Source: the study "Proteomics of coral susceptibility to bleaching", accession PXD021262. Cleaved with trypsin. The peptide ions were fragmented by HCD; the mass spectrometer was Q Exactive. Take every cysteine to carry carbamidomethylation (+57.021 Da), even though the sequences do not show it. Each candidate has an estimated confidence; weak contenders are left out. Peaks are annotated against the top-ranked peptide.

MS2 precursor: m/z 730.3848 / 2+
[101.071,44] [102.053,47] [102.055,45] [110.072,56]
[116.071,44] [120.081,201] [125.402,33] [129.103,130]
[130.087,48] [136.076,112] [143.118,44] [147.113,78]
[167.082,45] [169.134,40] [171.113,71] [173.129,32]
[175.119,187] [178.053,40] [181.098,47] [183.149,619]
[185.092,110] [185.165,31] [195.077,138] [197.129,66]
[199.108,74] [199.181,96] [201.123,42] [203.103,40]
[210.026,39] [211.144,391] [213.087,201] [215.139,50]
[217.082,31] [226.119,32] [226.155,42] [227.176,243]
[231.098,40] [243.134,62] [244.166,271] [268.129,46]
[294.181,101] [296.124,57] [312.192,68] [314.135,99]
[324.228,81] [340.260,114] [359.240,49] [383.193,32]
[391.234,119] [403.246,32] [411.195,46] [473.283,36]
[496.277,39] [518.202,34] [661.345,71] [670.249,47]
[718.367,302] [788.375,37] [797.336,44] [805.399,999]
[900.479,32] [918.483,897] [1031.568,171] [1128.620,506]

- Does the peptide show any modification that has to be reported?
  No, none to report.

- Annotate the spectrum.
  - 175.12: y1 +R
- 359.24: y3 +AL
- 473.28: y4 +N
- 661.35: y6 +GM
- 718.37: y7 +G
- 805.40: y8 +S
- 918.48: y9 +I
- 1031.57: y10 +I
- 1128.62: y11 +P
- 231.10: b2 +ET
- 788.38: y8-NH3
- 900.48: y9-H2O
- 213.09: b2-H2O
- 314.14: b3-H2O
- 102.06: a1
- 203.10: a2
- 171.11: int TP-CO
- 173.13: int IS-CO
- 181.10: int TP-H2O
- 183.15: int PI-CO
- 199.11: int TP
- 199.18: int II-CO
- 201.12: int IS
- 211.14: int PI
- 227.18: int II
- 294.18: int TPI-H2O
- 312.19: int TPI
- 324.23: int PII

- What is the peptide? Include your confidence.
  ETTPIISGGMNALR
Reliability: 99%

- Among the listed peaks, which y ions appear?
  y1, y3, y4, y6, y7, y8, y9, y10 and y11.

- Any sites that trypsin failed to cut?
  No missed sites.

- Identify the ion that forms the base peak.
  The ion at m/z 805.399 is y8, corresponding to the last 8 residues (SGGMNALR), charge 1+.